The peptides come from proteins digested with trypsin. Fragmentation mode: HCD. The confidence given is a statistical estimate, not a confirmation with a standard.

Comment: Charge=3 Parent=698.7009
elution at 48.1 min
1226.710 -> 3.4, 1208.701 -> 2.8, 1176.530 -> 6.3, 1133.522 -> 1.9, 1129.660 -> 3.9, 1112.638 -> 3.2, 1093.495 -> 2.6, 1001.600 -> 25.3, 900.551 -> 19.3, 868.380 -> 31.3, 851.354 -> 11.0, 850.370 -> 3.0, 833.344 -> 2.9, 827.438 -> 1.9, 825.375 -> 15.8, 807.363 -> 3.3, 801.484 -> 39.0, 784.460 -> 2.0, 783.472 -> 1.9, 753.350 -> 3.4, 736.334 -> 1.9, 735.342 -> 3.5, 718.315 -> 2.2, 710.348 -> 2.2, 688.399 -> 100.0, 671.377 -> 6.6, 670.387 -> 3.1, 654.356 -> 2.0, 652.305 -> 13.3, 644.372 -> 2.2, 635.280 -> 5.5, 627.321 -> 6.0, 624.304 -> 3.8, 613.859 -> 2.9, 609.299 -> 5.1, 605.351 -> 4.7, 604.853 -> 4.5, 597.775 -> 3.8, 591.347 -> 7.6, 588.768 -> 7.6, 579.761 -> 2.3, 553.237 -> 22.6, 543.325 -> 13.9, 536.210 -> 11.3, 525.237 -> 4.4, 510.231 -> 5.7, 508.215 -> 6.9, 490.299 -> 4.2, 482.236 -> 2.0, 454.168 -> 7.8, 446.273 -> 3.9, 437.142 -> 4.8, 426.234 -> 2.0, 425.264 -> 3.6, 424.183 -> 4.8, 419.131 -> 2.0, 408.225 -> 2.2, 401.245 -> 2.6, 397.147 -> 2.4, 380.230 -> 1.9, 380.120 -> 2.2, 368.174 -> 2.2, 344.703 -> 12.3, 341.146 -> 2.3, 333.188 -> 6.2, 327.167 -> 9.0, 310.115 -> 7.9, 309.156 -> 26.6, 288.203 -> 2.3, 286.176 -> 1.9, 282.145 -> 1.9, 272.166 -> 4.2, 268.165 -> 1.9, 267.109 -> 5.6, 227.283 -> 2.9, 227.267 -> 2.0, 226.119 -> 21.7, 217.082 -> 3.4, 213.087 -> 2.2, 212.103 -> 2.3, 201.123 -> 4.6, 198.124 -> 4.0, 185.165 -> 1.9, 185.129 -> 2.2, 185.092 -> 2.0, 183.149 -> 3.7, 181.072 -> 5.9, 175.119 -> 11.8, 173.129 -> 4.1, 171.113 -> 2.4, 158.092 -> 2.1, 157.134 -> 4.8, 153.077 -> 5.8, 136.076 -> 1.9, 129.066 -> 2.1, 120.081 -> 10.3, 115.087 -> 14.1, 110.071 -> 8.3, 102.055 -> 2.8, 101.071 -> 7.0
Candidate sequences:
1. [+43.0058]-HESGVVTDPQTVLPTTTLR 85%
2. something unlisted 15%
Molecular formula: C89H148N26O32; Calculated monoisotopic mass: 2093.0753 Da; Precursor error: +2.7 ppm; Matched intensity: 70%; Backbone bonds with an ion: 17 of 18; Precursor neutral mass: 2093.081 Da
Annotation: {"y6": 688.399, "y7": 801.484, "b8": 868.380, "int PQT-H2O": 309.156, "y9": 1001.600, "b5": 553.237, "int PQ": 226.119, "y8": 900.551, "b6": 652.305, "y6²⁺": 344.703, "y1": 175.119, "int PQT": 327.167, "imm. H": 110.071, "b2": 310.115, "b4": 454.168, "b11-H2O²⁺": 588.768, "y5": 591.347, "imm. Q": 101.071, "y12²⁺": 671.377, "b11-H2O": 1176.530, "b1": 181.072, "a1": 153.077, "y11-NH3²⁺": 605.351, "int VT": 201.123, "y11-H2O²⁺": 604.853, "y4": 490.299, "int VT-CO": 173.129, "int PQ-CO": 198.124, "y10": 1129.660, "b11²⁺": 597.775, "b7-H2O": 735.342, "int ES": 217.082, "b7": 753.350, "y11": 1226.710, "y10-NH3": 1112.638, "y6-H2O": 670.387, "b8-H2O": 850.370, "y11²⁺": 613.859, "imm. E": 102.055, "y11-H2O": 1208.701, "b10": 1093.495, "y7²⁺": 401.245, "b3": 397.147, "int DPQ": 341.146, "y2": 288.203, "int DP": 213.087, "b7-H2O²⁺": 368.174, "y1-NH3": 158.092, "int DP-CO": 185.092, "y7-NH3": 784.460, "int PQTV": 426.234, "y7-H2O": 783.472}